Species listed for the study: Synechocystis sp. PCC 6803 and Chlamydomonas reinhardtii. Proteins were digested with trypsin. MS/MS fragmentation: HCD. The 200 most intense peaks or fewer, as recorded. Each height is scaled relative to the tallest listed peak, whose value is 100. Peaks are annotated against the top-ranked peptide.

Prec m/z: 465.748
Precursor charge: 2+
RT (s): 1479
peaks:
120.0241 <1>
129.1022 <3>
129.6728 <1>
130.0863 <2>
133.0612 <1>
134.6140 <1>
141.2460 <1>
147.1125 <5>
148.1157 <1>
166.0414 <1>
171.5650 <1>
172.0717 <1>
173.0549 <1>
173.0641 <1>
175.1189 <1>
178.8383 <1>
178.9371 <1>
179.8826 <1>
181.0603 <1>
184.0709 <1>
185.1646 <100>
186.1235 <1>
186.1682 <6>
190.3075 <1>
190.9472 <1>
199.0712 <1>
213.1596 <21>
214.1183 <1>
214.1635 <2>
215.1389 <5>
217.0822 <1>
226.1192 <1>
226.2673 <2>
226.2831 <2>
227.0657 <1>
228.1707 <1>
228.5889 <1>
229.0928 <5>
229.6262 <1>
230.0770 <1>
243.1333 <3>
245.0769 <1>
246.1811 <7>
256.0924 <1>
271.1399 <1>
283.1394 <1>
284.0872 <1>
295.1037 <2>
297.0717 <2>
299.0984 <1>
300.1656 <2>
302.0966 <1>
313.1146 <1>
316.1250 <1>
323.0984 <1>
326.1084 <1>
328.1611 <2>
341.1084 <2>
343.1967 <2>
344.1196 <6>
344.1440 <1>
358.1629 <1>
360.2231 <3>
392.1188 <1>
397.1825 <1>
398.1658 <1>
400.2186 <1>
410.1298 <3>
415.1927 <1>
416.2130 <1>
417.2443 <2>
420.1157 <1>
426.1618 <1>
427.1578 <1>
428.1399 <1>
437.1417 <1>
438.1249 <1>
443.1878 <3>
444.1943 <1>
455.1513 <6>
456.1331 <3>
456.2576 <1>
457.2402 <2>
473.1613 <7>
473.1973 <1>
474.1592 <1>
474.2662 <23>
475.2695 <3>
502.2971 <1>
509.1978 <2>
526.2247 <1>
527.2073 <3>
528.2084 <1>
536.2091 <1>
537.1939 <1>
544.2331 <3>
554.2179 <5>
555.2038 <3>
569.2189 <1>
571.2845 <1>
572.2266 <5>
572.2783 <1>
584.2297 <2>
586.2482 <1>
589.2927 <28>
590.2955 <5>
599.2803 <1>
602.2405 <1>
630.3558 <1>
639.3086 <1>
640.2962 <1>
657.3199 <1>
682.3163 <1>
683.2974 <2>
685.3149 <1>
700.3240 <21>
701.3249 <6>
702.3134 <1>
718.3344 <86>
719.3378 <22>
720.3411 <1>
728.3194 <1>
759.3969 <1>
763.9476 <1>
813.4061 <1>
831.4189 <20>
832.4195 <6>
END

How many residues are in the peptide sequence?
9 residues long.

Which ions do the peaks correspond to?
129.1022 (y1-H2O) | 130.0863 (y1-NH3) | 147.1125 (y1) | 148.1157 (y1 iso1) | 172.0717 (GN internal) | 173.0549 (DG internal) | 185.1646 (a2) | 186.1235 (NV-CO internal) | 186.1682 (a2 iso1) | 213.1596 (b2) | 214.1183 (NV internal) | 214.1635 (b2 iso1) | 215.1389 (IE-CO internal) | 217.0822 (ED-CO internal) | 227.0657 (ED-H2O internal) | 228.1707 (y2-H2O) | 229.0928 (GGN internal) | 230.0770 (DGG internal) | 243.1333 (IE internal) | 245.0769 (ED internal) | 246.1811 (y2) | 271.1399 (GNV internal) | 284.0872 (EDG-H2O internal) | 302.0966 (EDG internal) | 328.1611 (GGNV internal) | 343.1967 (y3-NH3) | 344.1196 (DGGN internal) | 358.1629 (IED internal) | 360.2231 (y3) | 400.2186 (y4-NH3) | 416.2130 (y8++) | 417.2443 (y4) | 474.2662 (y5) | 475.2695 (y5 iso1) | 571.2845 (y6-H2O) | 589.2927 (y6) | 590.2955 (y6 iso1) | 657.3199 (a7) | 685.3149 (b7) | 700.3240 (y7-H2O) | 701.3249 (y7-H2O iso1) | 718.3344 (y7) | 719.3378 (y7 iso1) | 720.3411 (y7 iso2) | 813.4061 (y8-H2O) | 831.4189 (y8) | 832.4195 (y8 iso1)

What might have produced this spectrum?
VIEDGGNVK
How sure: very strong

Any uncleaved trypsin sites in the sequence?
No missed cleavages.

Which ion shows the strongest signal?
m/z 185.1646 is assigned as a2, that is, the first 2 residues (VI), charge 1+, minus CO.

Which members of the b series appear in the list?
b2 and b7.